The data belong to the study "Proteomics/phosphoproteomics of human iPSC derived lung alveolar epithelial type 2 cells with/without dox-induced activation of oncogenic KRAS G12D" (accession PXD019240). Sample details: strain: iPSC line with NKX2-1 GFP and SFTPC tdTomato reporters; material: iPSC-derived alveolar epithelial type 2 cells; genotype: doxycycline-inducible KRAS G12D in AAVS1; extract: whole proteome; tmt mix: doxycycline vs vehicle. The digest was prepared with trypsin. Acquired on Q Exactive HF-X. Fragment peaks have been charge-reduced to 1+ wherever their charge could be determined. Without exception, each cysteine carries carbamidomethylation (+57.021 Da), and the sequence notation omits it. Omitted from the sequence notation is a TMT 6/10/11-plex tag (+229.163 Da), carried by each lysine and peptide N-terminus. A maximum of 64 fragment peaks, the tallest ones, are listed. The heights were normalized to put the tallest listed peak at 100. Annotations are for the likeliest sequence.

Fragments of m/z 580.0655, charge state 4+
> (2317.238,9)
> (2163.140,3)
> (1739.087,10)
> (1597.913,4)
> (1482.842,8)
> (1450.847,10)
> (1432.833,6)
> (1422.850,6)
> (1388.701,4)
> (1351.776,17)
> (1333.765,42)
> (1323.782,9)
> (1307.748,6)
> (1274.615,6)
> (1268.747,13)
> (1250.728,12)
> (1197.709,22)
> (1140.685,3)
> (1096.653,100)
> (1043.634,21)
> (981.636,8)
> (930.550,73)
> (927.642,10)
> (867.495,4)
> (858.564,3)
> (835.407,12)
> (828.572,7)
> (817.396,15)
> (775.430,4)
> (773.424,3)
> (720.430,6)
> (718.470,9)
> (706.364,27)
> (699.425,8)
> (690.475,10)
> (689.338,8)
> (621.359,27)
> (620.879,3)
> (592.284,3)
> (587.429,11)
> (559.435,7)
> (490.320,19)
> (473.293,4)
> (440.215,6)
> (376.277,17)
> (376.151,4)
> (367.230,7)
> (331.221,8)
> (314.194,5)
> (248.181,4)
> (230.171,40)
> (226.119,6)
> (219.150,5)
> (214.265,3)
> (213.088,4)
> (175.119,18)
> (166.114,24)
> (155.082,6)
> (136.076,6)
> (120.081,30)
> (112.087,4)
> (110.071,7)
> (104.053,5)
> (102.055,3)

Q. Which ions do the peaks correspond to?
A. 102.055 [imm. E] | 104.053 [imm. M] | 112.087 [imm. R-NH3] | 136.076 [imm. Y] | 155.082 [int. PG] | 166.114 [y2++] | 175.119 [y1+] | 213.088 [int. PD] | 226.119 [int. PGA] | 230.171 [cleaved tag] | 314.194 [y2-NH3+] | 331.221 [y2+] | 376.151 [int. PYD] | 440.215 [int. PGAVD] | 559.435 [a1+] | 587.429 [b1+] | 592.284 [y4-NH3+] | 689.338 [y5-NH3+] | 690.475 [a2+] | 706.364 [y5+] | 718.470 [b2+] | 817.396 [y6-H2O+] | 835.407 [y6+] | 930.550 [b4+] | 1043.634 [b5+] | 1140.685 [b6+] | 1197.709 [b7+] | 1250.728 [b8-H2O+] | 1268.747 [b8+] | 1274.615 [y11+] | 1482.842 [b10+] | 2317.238 [precursor+]

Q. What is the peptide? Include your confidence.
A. KMPDLPGAVDEPYDRR
Estimated confidence: 99%
Lower-ranked matches: -

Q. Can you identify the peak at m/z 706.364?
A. The signal at m/z 706.364 is annotated y5+: the last 5 residues (PYDRR), charge 1+.

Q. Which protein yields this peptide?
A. Kynurenine--oxoglutarate transaminase 1 (KYAT1, Q16773), residues 350 to 365.